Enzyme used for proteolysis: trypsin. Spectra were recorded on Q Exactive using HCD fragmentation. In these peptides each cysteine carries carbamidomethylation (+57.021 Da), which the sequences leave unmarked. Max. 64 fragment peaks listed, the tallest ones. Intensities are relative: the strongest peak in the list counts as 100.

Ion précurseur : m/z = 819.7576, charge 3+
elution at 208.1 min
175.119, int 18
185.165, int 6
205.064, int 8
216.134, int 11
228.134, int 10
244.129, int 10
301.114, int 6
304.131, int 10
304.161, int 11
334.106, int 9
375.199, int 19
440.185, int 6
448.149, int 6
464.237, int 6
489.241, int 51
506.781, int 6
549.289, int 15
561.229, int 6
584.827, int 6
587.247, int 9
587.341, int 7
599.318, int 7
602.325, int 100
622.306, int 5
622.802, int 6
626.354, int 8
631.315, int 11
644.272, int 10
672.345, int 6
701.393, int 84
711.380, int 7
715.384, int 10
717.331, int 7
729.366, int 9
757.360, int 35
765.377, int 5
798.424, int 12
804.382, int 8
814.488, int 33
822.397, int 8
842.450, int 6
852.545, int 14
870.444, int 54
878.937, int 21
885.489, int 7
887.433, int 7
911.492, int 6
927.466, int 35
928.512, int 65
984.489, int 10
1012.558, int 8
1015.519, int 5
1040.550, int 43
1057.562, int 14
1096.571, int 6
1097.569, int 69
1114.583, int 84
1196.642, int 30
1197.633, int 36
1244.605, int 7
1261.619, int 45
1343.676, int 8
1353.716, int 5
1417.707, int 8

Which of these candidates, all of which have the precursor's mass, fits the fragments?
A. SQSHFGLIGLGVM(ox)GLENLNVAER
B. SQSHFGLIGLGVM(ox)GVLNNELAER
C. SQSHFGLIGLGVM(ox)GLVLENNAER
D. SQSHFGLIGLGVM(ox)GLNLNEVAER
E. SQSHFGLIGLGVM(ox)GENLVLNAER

(E)

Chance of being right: 0.99
Matched peaks:
175.119 → y1+
205.064 → int. M(ox)G
228.134 → int. NL
301.114 → int. GEN
304.131 → int. GVM(ox)
304.161 → y2+
334.106 → int. M(ox)GE
375.199 → y3+
440.185 → b4+
448.149 → int. M(ox)GEN
464.237 → b9++
489.241 → y4+
549.289 → b11++
599.318 → y11-CH4SO++
602.325 → y5+
622.306 → y11-H2O++
622.802 → y11-NH3++
631.315 → y11++
644.272 → b6+
672.345 → b13++
701.393 → y6+
729.366 → a7+
757.360 → b7+
765.377 → b15++
798.424 → p-CH4SO+++
822.397 → b16++
842.450 → a8+
870.444 → b8+
878.937 → b17++
911.492 → y8-NH3+
927.466 → b9+
928.512 → y8+
1012.558 → a10+
1040.550 → b10+
1057.562 → y9+
1096.571 → y10-H2O+
1097.569 → b11+
1114.583 → y10+
1196.642 → b12+
1261.619 → y11+
1343.676 → b13+
1353.716 → y13-CH4SO+
1417.707 → y13+